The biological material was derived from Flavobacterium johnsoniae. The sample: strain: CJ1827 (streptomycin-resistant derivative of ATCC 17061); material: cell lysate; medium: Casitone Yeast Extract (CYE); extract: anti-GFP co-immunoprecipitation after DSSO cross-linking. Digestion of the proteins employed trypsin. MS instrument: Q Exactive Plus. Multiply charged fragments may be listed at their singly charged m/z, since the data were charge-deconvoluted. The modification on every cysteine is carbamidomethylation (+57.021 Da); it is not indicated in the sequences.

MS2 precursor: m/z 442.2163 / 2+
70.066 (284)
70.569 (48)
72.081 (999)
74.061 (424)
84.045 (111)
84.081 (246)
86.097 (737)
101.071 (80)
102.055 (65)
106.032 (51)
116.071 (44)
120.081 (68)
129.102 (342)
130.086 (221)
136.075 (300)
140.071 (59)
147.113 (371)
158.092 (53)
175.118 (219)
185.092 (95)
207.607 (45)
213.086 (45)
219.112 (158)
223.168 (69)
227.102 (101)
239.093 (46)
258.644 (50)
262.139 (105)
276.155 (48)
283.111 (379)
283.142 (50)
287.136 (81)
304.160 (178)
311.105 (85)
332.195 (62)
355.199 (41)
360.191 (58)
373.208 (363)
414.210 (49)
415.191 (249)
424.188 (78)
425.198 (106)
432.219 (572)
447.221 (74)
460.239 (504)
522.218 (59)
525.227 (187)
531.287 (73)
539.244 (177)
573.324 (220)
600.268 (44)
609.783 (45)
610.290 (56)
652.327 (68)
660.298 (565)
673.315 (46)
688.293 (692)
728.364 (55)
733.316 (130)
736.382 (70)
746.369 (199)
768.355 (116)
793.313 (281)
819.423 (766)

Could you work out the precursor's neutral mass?
Result 882.418 Da; calc: (m/z − 1.00728) × 2.

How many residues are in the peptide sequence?
Residue count: 7.

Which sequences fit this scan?
M(ox)YISPEK
Probability correct: 99%

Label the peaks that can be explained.
imm(P) 70.07, imm(E-H2O) 84.05, imm(K-NH3) 84.08, imm(L/I) 86.10, imm(E) 102.06, y1-H2O 129.10, y1-NH3 130.09, imm(Y) 136.08, y1 147.11, y2 276.16, a2 283.11, b2 311.11, y3-H2O 355.20, b3-CH4SO 360.19, y3 373.21, b3 424.19, b4-CH4SO 447.22, y4 460.24, y5 573.32, b6-CH4SO 673.32, y6 736.38

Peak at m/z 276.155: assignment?
m/z 276.155: y2, the last 2 residues (EK), charge 1+.

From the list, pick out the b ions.
b2 and b3.

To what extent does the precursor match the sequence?
Taking 442.2151 as the calculated m/z, the error equals +2.6 ppm.